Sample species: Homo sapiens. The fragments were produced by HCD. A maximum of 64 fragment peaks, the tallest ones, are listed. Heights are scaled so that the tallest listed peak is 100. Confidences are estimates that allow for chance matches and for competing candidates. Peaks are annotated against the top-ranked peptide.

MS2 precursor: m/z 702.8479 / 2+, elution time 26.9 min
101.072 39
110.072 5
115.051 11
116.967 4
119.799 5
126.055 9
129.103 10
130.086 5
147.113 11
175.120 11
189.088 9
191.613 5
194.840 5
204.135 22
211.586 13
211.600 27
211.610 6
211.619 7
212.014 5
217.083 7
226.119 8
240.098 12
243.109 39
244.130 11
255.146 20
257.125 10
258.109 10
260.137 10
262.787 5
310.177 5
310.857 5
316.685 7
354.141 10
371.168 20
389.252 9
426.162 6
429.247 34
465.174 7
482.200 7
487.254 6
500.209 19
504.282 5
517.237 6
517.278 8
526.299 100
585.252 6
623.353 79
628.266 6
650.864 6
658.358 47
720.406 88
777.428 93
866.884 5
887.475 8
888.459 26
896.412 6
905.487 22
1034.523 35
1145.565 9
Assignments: y1 = 147.113; y2 = 204.135; y4 = 429.247; y5 = 526.299; y6 = 623.353; y7 = 720.406; y8 = 777.428; y9 = 905.487; y10 = 1034.523; b2 = 115.051; b3 = 243.109; b4 = 371.168; b5 = 500.209; b6 = 628.266; y1-18 = 129.103; y1-17 = 130.086; y9-17 = 888.459; y11-17 = 1145.565; b4-17 = 354.141; b5-18 = 482.200; int(PQ) = 226.119; int(QQ) = 257.125; int(QQ(deam)) = 258.109; int(PPPPQ) = 517.278; immonium Q = 101.072
Sequence: GGQQQ(deam)QGPPPPQGK
Confidence: 0.99
Molecular formula: C59H93N19O21; Monoisotopic mass: 1403.6793 Da; Protein match: Salivary acidic proline-rich phosphoprotein 1/2 (PRH1, P02810); Position in protein: 77-90; Organism: Homo sapiens; Neutral mass: 1403.681 Da